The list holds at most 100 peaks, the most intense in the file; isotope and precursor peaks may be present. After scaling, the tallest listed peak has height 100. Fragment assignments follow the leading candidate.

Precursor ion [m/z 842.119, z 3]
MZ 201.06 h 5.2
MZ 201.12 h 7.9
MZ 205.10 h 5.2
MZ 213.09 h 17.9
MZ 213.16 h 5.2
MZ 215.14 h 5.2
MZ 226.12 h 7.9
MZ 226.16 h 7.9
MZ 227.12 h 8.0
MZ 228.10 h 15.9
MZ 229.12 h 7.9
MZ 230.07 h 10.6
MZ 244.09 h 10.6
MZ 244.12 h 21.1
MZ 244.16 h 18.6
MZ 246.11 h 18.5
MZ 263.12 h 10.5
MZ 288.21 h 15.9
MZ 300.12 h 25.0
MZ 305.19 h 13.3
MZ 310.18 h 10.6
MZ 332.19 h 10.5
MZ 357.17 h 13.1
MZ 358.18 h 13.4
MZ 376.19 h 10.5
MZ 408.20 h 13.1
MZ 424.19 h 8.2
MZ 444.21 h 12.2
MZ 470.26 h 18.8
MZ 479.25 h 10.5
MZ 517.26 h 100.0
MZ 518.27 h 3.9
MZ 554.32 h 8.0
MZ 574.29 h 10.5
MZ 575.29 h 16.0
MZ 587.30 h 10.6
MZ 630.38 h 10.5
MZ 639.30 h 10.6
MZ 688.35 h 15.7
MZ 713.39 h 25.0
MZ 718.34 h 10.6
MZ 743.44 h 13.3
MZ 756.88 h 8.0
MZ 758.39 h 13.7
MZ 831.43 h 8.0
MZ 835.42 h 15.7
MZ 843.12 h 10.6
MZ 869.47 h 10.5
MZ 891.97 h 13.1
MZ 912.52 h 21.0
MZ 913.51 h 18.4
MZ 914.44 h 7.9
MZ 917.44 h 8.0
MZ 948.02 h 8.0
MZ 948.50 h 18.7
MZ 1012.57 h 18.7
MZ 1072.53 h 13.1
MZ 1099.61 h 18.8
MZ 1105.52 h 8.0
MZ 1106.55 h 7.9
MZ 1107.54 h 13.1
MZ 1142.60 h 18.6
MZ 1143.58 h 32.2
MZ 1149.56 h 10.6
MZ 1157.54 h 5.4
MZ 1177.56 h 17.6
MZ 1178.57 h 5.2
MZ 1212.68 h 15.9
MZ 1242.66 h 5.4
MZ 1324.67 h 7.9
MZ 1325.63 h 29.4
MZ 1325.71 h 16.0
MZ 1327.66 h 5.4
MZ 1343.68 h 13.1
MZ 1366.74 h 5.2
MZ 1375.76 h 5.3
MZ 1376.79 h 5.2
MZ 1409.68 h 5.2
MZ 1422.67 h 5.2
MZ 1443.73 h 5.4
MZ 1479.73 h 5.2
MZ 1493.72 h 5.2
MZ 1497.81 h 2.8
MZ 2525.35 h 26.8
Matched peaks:
305.19  y3
517.26  y5
743.44  y7
1099.61  y10
1212.68  y11
1375.76  y12
1012.57  b10
713.39  b13²⁺
948.02  b17²⁺
201.12  y2-NH3
226.12  b2-H2O
518.27  y5+i
Sequence: KDQLGTNGVVHYINELLIPDSAK
Estimated probability: 90%
Competing matches: none found
Chemical formula: C112H182N30O36 | Bonds covered: 8 of 22 | Precursor neutral mass: 2523.335 Da | Order taken from the database: K1-V10, N14-L16, P19-D20, S21-K23

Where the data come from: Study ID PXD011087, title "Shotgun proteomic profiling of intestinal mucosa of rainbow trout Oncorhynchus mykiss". The sample is from Oncorhynchus mykiss. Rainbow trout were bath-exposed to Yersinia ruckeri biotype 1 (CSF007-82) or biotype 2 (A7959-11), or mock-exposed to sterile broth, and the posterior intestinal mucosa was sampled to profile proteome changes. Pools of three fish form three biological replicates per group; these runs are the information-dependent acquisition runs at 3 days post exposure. Sample conditions: material: posterior intestinal mucosa; treatment: mock exposure (sterile tryptic soya broth); time: 3 days post exposure; extract: FASP tryptic digest. Digestion protease: trypsin. Data were collected on TripleTOF 5600.